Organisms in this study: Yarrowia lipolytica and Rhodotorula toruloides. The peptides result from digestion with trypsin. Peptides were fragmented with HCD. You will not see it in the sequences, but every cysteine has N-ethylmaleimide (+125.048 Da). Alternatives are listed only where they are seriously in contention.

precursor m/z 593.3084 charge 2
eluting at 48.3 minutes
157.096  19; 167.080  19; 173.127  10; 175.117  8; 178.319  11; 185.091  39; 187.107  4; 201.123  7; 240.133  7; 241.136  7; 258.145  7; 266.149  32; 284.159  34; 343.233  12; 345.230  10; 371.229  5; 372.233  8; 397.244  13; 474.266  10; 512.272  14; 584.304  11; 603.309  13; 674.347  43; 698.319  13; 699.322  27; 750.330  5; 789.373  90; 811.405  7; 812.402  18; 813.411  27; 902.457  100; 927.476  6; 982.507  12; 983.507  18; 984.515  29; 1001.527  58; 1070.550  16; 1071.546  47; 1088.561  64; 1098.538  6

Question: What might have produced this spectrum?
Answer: PSVLDAEEGIR
ID confidence: 0.99

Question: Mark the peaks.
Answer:
157.096 a2
167.080 b2-H2O
175.117 y1
185.091 b2
187.107 SV internal
266.149 b3-H2O
284.159 b3
397.244 b4
474.266 y4
512.272 b5
584.304 p-H2O²⁺
603.309 y5
674.347 y6
789.373 y7
902.457 y8
983.507 y9-H2O
1001.527 y9
1070.550 y10-H2O
1088.561 y10

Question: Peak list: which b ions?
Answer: b2, b3, b4 and b5.

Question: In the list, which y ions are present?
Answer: y1, y4, y5, y6, y7, y8, y9 and y10.